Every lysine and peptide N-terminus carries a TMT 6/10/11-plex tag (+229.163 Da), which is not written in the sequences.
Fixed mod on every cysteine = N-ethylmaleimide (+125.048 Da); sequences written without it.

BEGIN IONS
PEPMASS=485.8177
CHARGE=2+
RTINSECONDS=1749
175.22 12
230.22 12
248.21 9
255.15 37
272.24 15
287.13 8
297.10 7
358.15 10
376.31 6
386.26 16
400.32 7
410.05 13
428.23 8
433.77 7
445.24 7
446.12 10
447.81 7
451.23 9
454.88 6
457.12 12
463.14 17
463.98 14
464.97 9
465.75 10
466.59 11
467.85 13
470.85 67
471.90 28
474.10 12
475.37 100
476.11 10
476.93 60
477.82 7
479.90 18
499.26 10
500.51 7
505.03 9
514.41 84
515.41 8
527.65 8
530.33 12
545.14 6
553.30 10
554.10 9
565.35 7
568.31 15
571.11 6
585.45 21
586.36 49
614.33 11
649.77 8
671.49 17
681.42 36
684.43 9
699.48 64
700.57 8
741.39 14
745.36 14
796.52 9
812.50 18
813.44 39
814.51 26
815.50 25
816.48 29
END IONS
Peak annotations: 175.22 (y(1) +R); 272.24 (y(2) +P); 585.45 (y(5) +IIS); 684.43 (y(6) +V); 287.13 (b(1) +G); 386.26 (b(2) +V); 499.26 (b(3) +I); 699.48 (b(5) +IS); 796.52 (b(6) +P); 255.15 (y(2)-NH3); 681.42 (b(5)-H2O); 671.49 (a(5)); 476.93 (parent-H2O++); 700.57 (b(5) iso1)
Hits:
1. GVIISPR 85%
2. GVISIPR 5%
The order of two neighbouring residues is in doubt.
PTMs: only the fixed ones
Elemental formula: C41[13C]4H80N11[15N]O11
Matched intensity: 27%
Cleavages seen: 5 of 6
From protein: Myb-related transcription factor, partner of profilin (Mypop, Q8R4U1)
Position in protein: 346-352
Taxon: Mus musculus
Observed mass: 969.621 Da
Order not shown by the fragments: I4-S5

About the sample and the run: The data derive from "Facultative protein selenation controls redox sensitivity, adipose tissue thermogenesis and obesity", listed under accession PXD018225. The specimen is from Mus musculus. Proteolysis was carried out with trypsin. Data were collected with CID fragmentation on LTQ Orbitrap Velos. Expect fragment mass errors of up to 0.5 m/z.